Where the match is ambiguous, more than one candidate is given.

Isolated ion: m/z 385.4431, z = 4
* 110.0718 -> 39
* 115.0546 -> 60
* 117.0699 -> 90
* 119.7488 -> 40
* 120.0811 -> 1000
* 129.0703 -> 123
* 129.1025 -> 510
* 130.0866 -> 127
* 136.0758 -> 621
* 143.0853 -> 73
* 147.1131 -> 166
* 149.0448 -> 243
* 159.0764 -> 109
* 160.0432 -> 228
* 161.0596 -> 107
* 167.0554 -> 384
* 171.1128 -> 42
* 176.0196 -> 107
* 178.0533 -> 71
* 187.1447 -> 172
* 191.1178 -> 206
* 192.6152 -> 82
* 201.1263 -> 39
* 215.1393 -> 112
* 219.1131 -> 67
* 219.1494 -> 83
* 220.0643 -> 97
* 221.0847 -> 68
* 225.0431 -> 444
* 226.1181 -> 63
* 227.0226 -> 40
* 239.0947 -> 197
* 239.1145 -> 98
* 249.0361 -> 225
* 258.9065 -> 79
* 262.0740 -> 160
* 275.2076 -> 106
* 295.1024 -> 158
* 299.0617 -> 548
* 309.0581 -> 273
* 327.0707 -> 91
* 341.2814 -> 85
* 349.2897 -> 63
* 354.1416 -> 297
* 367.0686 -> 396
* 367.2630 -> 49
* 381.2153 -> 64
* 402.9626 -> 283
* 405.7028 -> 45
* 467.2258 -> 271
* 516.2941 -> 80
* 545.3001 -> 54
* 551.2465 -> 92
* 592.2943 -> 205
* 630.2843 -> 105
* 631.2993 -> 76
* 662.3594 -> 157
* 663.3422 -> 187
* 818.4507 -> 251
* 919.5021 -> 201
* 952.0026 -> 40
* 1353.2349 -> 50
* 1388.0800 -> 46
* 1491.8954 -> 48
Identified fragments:
- y(1), 147.1131
- y(2), 275.2076
- y(5), 592.2943
- y(7) 2+, 405.7028
- b(2), 239.1145
- b(3), 354.1416
- b(4), 467.2258
- b(5), 630.2843
- y(1)-H2O, 129.1025
- y(1)-NH3, 130.0866
- imm H, 110.0718
- imm F, 120.0811
- imm Y, 136.0758
Top candidate: THDIYVFASDDKK
Est. probability: 99%
Competing matches: none in contention
Formula: C69H103N17O23
Share of listed intensity explained: 34%
Backbone bonds with an ion: 8 of 12
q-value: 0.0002
Protein match: Uncharacterized protein (SAMN05444388_10860, A0A1M5R951)
Protein positions: 69-81
Organism: Flavobacterium johnsoniae
Measured neutral mass: 1537.743 Da
Residues whose order the peaks leave open: T1-H2, F7-A8, S9-D11

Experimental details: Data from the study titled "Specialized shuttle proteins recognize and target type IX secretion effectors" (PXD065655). Sample species: Flavobacterium johnsoniae. Conditions of this sample: strain: CJ1827 (streptomycin-resistant derivative of ATCC 17061); material: cell lysate; medium: Casitone Yeast Extract (CYE); extract: anti-GFP co-immunoprecipitation after DSSO cross-linking. The proteins had been digested by trypsin. The spectra were recorded on Q Exactive Plus. Fragment m/z values are singly charged equivalents where a charge could be assigned, and as recorded otherwise.